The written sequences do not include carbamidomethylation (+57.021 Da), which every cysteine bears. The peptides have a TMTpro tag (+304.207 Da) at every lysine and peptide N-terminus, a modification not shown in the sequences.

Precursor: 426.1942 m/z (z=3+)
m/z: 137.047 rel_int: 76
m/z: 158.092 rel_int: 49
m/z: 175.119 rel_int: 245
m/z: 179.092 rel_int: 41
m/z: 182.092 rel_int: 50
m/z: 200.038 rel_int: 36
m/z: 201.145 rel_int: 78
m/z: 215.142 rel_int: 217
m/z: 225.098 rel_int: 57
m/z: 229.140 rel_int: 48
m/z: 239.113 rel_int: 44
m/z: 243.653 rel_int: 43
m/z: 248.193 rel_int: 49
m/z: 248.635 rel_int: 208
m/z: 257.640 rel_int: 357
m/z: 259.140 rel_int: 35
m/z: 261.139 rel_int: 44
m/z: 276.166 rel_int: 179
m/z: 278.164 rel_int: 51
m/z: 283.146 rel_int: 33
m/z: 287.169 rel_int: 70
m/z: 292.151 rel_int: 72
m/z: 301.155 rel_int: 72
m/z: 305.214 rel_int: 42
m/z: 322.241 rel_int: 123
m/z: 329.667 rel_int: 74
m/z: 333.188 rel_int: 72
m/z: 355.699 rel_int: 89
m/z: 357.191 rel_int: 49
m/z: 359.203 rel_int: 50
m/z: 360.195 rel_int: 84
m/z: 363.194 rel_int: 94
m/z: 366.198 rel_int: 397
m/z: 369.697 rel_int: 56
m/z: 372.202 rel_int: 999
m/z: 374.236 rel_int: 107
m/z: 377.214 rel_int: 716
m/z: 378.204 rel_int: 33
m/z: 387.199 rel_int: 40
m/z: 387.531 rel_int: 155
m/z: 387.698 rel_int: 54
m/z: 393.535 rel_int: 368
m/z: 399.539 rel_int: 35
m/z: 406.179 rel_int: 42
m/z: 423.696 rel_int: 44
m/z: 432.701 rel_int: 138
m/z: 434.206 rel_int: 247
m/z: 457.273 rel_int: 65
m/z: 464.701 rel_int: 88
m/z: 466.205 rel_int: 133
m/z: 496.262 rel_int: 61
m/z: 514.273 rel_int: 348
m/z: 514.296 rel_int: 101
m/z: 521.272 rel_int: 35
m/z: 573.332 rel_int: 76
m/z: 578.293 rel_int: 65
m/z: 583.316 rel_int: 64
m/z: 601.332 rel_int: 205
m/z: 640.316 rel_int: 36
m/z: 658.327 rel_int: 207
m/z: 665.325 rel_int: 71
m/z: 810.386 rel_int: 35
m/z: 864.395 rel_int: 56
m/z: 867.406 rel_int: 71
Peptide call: S(ph)M(ox)GSHTTR
Confidence in the match: confident
Precursor error: +0.3 ppm
Explained intensity: 42%
Cleavages seen: 6 of 7
Organism: Homo sapiens
Observed mass: 1275.561 Da
Order taken from the database: S1-M2
Peak labels: 175.12 = y1; 276.17 = y2; 377.21 = y3; 514.27 = y4; 257.64 = y4 2+; 301.16 = y5 2+; 658.33 = y6; 329.67 = y6 2+; 158.09 = y1-NH3; 259.14 = y2-NH3; 359.20 = y3-H2O; 496.26 = y4-H2O; 248.64 = y4-H2O 2+; 292.15 = y5-H2O 2+; 640.32 = y6-H2O; 521.27 = b2-H3PO4; 578.29 = b3-H3PO4; 665.33 = b4-H3PO4; 393.54 = precursor-H3PO4 3+; 225.10 = internal SH; 239.11 = internal HT; 305.21 = tag ion

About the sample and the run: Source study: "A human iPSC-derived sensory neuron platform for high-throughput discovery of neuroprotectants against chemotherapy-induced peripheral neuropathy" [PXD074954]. Source species: Homo sapiens. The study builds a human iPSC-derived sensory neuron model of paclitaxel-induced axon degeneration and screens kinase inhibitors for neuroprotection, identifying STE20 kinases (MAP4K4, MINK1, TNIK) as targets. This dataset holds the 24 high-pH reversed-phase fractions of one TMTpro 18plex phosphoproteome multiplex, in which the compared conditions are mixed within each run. Conditions of this sample: run type: fraction series; extract: Fe-NTA phosphopeptide enrichment; fraction: 21. The protease here was trypsin. Precursors were fragmented using HCD; instrument: Orbitrap Ascend.